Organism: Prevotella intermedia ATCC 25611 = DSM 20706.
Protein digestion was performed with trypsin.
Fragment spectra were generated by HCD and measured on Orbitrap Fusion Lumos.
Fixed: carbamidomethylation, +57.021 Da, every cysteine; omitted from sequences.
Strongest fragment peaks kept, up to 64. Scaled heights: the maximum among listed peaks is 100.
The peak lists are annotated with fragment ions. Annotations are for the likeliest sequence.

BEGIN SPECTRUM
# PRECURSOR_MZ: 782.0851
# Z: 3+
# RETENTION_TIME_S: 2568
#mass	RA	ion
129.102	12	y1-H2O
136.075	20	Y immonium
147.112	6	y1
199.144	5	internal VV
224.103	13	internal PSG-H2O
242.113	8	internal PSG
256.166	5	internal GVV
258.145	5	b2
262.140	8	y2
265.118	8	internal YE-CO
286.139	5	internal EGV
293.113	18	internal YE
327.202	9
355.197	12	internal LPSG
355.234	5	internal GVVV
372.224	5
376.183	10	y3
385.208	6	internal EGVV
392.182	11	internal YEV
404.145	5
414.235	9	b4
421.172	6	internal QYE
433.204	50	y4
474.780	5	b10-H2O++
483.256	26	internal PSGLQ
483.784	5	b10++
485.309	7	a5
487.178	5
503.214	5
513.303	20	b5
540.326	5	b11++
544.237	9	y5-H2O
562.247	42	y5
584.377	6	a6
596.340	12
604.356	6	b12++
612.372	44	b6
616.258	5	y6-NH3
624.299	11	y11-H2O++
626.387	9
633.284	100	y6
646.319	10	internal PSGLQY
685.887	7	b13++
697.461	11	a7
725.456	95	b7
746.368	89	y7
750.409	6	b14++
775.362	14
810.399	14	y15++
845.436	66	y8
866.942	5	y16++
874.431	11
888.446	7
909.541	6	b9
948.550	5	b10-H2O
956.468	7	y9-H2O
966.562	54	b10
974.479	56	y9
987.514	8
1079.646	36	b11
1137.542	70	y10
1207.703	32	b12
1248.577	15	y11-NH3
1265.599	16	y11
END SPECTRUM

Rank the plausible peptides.
KEGVVVLPSGLQYEVIAEGNDK, probability 0.99

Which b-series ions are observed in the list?
b2, b4, b5, b6, b7, b9, b10, b11, b12, b13 and b14.